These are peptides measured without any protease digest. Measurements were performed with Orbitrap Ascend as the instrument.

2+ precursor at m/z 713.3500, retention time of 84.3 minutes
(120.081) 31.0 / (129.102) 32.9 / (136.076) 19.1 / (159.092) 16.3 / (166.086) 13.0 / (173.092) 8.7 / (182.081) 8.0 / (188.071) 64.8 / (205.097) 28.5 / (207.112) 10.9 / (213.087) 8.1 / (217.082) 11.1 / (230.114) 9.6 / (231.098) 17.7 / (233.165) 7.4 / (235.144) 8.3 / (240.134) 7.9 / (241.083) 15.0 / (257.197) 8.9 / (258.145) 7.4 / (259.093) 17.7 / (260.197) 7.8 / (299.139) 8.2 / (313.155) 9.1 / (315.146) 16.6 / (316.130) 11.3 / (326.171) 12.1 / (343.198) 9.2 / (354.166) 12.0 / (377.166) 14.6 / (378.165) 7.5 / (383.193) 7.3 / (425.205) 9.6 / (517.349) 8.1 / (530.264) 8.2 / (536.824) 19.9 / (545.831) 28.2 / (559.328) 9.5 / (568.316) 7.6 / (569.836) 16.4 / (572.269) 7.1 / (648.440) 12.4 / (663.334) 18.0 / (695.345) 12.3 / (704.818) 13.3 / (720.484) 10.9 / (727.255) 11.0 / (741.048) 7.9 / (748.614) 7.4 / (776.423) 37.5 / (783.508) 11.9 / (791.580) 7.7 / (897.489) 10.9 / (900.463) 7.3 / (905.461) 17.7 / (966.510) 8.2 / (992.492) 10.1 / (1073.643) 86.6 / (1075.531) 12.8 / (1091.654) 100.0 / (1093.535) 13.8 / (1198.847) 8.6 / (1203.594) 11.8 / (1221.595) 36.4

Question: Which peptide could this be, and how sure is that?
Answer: KEIYEIESTQW 99%

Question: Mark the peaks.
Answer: 136.076 is imm Y | 159.092 is imm W | 205.097 is y1 | 240.134 is b2-H2O | 258.145 is b2 | 315.146 is y2-H2O | 316.130 is y2-NH3 | 663.334 is b5 | 776.423 is b6 | 905.461 is b7 | 992.492 is b8 | 1075.531 is b9-H2O | 1093.535 is b9 | 1203.594 is b10-H2O | 1221.595 is b10

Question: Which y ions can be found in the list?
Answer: y1.

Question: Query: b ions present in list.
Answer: b2, b5, b6, b7, b8, b9 and b10.

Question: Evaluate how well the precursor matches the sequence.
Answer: Expected m/z 713.3485; deviation +2.2 ppm.